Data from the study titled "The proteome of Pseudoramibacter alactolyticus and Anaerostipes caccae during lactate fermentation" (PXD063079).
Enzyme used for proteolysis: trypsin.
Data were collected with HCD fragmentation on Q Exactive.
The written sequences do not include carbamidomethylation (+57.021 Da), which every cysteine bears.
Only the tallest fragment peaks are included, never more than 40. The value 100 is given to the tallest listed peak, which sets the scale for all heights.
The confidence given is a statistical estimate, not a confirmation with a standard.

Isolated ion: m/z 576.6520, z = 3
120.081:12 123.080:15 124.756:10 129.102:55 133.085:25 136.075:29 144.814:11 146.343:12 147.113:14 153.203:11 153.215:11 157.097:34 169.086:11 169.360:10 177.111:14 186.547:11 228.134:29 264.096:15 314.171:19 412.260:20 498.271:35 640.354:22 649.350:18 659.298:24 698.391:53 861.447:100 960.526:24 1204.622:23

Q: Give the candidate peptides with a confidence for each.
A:
  GVAALIDQVYSLFGFK (prob. 99%)

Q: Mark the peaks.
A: 120.081 [immonium F], 129.102 [a2], 136.075 [immonium Y], 147.113 [y1], 157.097 [b2], 228.134 [b3], 412.260 [b5], 498.271 [y4], 640.354 [b7], 698.391 [y6], 861.447 [y7], 960.526 [y8]